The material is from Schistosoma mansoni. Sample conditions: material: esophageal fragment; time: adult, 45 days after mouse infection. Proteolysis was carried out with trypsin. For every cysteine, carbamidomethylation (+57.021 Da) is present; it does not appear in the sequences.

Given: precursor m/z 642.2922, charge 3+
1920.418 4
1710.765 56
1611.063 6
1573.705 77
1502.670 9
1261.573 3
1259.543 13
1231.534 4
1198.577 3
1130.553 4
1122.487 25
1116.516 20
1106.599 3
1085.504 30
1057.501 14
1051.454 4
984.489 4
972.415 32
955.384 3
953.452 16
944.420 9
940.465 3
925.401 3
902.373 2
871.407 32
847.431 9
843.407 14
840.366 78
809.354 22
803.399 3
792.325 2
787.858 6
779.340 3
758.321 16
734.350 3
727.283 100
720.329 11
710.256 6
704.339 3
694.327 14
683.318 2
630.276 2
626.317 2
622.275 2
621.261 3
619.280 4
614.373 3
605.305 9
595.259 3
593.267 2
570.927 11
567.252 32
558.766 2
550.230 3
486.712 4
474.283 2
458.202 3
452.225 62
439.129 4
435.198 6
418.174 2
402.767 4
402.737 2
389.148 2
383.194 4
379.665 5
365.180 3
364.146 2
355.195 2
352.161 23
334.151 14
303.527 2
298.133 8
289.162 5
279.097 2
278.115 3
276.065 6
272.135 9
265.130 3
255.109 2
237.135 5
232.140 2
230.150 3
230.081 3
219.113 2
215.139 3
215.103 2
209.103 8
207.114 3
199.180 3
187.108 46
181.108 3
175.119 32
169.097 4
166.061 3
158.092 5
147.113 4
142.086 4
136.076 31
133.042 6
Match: DVHADRDYLLCDYNR [almost certain]
Modifications: only the fixed ones
Chemical formula: C81H121N25O28S
Precursor error: +0.7 ppm
Matched intensity: 75%
From protein: F-actin-capping protein subunit beta (A0A5K4F8V1)
Organism: Schistosoma mansoni
Precursor neutral mass: 1923.855 Da
Assignments:
mz,ion
133.04,imm. C(cam)
136.08,imm. Y
158.09,y1-NH3
175.12,y1
181.11,internal-HA-CO
187.11,a2
209.10,internal-HA
215.10,b2
237.14,internal-VH
272.14,y2-NH3
276.07,internal-CD
278.12,internal-YN
279.10,internal-DY
289.16,y2
334.15,b3-H2O
352.16,b3
364.15,y5 2+
389.15,internal-LCD
435.20,y3-NH3
439.13,internal-CDY
452.23,y3
458.20,internal-ADRD
486.71,b8 2+
550.23,y4-NH3
558.77,y8 2+
567.25,y4
570.93,y13 3+
694.33,b6
710.26,y5-NH3
727.28,y5
792.33,b7-NH3
809.35,b7
840.37,y6
944.42,a8
953.45,y7
955.38,b8-NH3
972.42,b8
1057.50,a9
1085.50,b9
1116.52,y8
1198.58,b10
1231.53,y9
1502.67,y11
1573.71,y12
1710.77,y13